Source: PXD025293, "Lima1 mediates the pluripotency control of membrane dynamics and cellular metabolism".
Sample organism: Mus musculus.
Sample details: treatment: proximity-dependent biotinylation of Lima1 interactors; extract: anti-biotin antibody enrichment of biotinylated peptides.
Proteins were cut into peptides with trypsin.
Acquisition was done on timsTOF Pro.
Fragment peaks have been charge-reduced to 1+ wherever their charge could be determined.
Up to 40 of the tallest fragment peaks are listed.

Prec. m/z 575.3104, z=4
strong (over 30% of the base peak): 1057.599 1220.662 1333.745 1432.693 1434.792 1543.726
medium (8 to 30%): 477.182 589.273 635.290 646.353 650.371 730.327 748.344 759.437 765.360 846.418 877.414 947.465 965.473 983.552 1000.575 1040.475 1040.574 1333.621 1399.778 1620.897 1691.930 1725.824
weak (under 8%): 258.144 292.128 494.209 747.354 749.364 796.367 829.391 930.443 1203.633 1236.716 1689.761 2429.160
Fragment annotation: {"y11": 1220.662, "y10": 1057.599, "y13": 1434.792, "y12": 1333.745, "b9-H2O": 947.465, "y9": 1000.575, "b4-NH3": 477.182, "y6": 650.371, "b7": 765.360, "b9": 965.473, "y15": 1620.897, "y9-NH3": 983.552, "y10-NH3": 1040.574, "y16": 1691.930, "b8-H2O": 846.418, "y11-NH3": 1203.633, "b4": 494.209, "b7-H2O": 747.354, "int. ASV": 258.144}
Assignment: QNNHIASVTLYGPPRPGAHLR
Match probability: 0.99
PTMs: none | Elemental formula: C101H160N34O28 | Calculated monoisotopic mass: 2297.2141 Da | Matched intensity: 59% | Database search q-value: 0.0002 | Protein match: Phagosome assembly factor 1 (Phaf1, Q922R1) | Position in protein: 397-417 | Order taken from the database: Q1-H4, P13-R15, P16-R21